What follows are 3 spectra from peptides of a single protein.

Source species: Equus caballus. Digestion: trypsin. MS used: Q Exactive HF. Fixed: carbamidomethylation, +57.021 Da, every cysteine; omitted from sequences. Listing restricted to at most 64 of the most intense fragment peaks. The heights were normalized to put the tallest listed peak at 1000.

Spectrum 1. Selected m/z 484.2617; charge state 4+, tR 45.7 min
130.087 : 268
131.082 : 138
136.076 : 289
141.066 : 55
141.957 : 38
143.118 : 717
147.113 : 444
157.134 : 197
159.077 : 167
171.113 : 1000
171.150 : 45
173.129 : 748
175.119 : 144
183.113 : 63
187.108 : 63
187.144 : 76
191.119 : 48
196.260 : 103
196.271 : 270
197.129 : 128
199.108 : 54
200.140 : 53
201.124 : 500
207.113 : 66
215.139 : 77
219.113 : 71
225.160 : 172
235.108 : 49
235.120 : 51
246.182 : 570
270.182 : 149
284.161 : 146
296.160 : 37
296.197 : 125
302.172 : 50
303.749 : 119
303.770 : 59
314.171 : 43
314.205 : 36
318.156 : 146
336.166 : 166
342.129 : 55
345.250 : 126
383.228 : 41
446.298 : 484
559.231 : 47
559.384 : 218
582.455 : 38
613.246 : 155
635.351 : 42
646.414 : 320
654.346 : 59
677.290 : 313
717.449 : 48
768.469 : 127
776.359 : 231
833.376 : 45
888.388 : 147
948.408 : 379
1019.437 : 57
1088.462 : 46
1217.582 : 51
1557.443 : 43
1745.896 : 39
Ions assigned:
b2	171.113
y3(2+)	173.129
a2	143.118
y2	246.182
int(SL)	201.124
y4	446.298
y1	147.113
y6	646.414
int(PTHPED)	677.290
y1-17	130.087
y5	559.384
int(AS)	159.077
int(PTH)	336.166
int(PEDVGD)	613.246
b3	270.182
int(SLT-18)	284.161
int(PTH-18)	318.156
int(AS-28)	131.082
int(VP)	197.129
y3	345.250
int(LTV-18)	296.197
y4-17(2+)	215.139
int(SL-18)	183.113
int(AS-18)	141.066
int(PED)	342.129
int(PT)	199.108
int(HP)	235.120
b12	1217.582
int(SLT)	302.172
y7	717.449
y17-18	1745.896
int(LTV)	314.205
Likeliest peptide: VAVPTHPEDVGDASLTVVK (almost certain, 99%)

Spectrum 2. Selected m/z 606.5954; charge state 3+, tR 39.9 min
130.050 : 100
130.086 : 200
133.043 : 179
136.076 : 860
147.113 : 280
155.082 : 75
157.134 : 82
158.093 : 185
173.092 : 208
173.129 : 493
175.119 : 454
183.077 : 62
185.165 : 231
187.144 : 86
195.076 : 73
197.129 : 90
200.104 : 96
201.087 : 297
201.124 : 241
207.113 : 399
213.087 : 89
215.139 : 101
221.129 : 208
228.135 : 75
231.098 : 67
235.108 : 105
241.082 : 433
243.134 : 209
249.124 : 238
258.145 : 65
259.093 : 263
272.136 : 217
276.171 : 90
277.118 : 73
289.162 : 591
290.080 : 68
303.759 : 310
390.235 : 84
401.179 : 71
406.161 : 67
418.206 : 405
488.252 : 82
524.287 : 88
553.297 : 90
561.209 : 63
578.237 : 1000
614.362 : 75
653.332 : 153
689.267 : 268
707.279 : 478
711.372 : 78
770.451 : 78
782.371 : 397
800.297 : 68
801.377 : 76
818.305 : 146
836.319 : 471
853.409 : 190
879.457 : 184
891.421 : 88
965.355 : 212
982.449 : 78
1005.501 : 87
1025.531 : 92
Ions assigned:
y4	578.237
y2	289.162
y5	707.279
y6	836.319
y1	175.119
int(EE-18)	241.082
y3	418.206
b6	782.371
int(EA)	201.087
y5-18	689.267
int(EE)	259.093
int(FT)	249.124
y2-17	272.136
y7	965.355
int(FT-28)	221.129
int(EA-28)	173.092
b7	853.409
y1-17	158.093
C(cam) immonium	133.043
b5	653.332
y6-18	818.305
b2	276.171
b4	524.287
b8	982.449
int(FE)	277.118
y3-17	401.179
int(EC)	290.080
int(EE-28)	231.098
int(FEE)	406.161
y4-17	561.209
int(EA-18)	183.077
Likeliest peptide: KFTFEEAEEECENR (almost certain, 99%)

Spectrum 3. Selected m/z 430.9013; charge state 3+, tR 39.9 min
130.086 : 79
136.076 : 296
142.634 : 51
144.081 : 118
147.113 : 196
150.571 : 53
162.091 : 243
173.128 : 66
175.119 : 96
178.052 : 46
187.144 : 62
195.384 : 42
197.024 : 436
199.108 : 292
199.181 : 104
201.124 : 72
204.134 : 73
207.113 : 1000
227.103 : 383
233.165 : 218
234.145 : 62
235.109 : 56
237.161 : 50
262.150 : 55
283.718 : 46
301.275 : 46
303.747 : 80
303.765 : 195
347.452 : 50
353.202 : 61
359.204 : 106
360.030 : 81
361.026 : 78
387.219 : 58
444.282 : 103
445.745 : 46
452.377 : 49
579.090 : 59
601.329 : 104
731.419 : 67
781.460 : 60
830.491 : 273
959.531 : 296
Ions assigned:
a2	207.113
y8	959.531
y7	830.491
y1	147.113
y4	444.282
y1-17	130.086
y6	731.419
y2	234.145
int(VMR)	387.219
b2	235.109
Likeliest peptide: SFPEVMRPISK (almost certain, 99%)

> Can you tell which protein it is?
Versican core protein (VCAN, A0A5F5PVK6).